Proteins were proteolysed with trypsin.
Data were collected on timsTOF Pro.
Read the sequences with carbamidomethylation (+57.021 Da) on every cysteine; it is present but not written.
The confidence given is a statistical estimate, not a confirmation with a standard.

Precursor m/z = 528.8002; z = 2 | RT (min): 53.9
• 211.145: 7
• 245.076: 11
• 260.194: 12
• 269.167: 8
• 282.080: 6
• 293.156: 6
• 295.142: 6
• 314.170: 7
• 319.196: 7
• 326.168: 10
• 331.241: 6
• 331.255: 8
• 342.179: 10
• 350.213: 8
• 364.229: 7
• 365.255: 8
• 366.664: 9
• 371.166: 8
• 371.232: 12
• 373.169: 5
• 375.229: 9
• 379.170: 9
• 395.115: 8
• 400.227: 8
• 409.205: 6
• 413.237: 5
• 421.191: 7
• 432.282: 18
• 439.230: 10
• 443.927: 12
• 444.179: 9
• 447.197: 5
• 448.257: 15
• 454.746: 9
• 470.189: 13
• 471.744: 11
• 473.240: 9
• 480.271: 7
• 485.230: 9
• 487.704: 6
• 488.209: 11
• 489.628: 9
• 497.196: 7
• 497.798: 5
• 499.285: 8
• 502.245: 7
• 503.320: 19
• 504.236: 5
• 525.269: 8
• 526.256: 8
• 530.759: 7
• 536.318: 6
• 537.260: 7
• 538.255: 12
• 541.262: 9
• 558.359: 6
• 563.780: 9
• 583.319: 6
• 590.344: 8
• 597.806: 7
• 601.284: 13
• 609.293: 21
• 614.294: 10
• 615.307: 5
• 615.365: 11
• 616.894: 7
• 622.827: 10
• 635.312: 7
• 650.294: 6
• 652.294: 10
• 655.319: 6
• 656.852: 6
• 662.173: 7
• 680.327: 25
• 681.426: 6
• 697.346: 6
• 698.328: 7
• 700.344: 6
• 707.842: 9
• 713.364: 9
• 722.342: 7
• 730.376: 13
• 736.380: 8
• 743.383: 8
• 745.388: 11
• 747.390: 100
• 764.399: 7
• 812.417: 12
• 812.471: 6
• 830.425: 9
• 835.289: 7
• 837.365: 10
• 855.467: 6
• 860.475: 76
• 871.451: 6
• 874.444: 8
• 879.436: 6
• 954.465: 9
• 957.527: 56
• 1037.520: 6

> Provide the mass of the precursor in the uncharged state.
The m/z less the proton mass (1.00728), all multiplied by 2, is 1055.586 Da.

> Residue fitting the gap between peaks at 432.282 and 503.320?
The distance between the peaks is 71.038, which fits the residue mass of alanine (A), 71.037.

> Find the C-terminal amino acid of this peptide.
Lysine, i.e. K.

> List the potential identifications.
VPIDEATALK, 0.99

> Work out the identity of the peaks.
- 260.194: y_2
- 432.282: y_4
- 503.320: y_5
- 747.390: y_7
- 860.475: y_8
- 957.527: y_9

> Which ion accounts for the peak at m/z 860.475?
The annotation at m/z 860.475 is y_8, which stands for the last 8 residues (IDEATALK), charge 1+.